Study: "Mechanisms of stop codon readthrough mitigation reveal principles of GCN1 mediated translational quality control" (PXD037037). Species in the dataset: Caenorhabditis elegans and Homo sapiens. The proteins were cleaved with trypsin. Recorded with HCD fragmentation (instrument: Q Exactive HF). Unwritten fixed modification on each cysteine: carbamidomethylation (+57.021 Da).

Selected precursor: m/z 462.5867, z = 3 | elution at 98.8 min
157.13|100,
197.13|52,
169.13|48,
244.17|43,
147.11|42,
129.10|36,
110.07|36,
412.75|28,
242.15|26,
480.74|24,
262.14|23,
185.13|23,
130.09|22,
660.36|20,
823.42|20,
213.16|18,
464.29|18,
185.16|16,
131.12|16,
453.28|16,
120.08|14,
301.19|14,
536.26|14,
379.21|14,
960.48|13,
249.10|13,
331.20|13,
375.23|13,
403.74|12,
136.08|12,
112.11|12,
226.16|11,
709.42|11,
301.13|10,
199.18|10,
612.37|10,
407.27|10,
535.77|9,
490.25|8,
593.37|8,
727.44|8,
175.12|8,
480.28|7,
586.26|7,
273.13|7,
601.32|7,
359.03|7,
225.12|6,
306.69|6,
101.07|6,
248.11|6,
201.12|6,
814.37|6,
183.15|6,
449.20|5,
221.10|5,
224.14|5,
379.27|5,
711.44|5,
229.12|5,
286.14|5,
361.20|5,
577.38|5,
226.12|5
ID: ALLQHYGIDLDK (0.99)
Chemical formula: C63H100N16O19
Mass error: +2.3 ppm
Intensity explained: 45%
Cleavages seen: 8 of 11
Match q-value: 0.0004
Species: Caenorhabditis elegans
Order taken from the database: A1-L2, L3-Q4, G7-I8
Annotation:
157.13|100 = a2,
197.13|52 = ?,
169.13|48 = ?,
244.17|43 = ?,
147.11|42 = y1,
129.10|36 = y1-H2O,
110.07|36 = imm. H,
412.75|28 = ?,
242.15|26 = ?,
480.74|24 = y8²⁺,
262.14|23 = y2,
185.13|23 = b2,
130.09|22 = y1-NH3,
660.36|20 = y6,
823.42|20 = y7,
213.16|18 = ?,
464.29|18 = ?,
185.16|16 = ?,
131.12|16 = ?,
453.28|16 = ?,
120.08|14 = ?,
301.19|14 = ?,
536.26|14 = y9-NH3²⁺,
379.21|14 = internal LQH,
960.48|13 = y8,
249.10|13 = ?,
331.20|13 = ?,
375.23|13 = y3,
403.74|12 = ?,
136.08|12 = imm. Y,
112.11|12 = ?,
226.16|11 = ?,
709.42|11 = ?,
301.13|10 = ?,
199.18|10 = ?,
612.37|10 = ?,
407.27|10 = ?,
535.77|9 = y9-H2O²⁺,
490.25|8 = y4,
593.37|8 = ?,
727.44|8 = ?,
175.12|8 = ?,
480.28|7 = ?,
586.26|7 = ?,
273.13|7 = ?,
601.32|7 = y10²⁺,
359.03|7 = ?,
225.12|6 = ?,
306.69|6 = ?,
101.07|6 = imm. Q,
248.11|6 = ?,
201.12|6 = ?,
814.37|6 = ?,
183.15|6 = ?,
449.20|5 = internal YGID,
221.10|5 = ?,
224.14|5 = ?,
379.27|5 = ?,
711.44|5 = ?,
229.12|5 = ?,
286.14|5 = internal GID,
361.20|5 = ?,
577.38|5 = ?,
226.12|5 = ?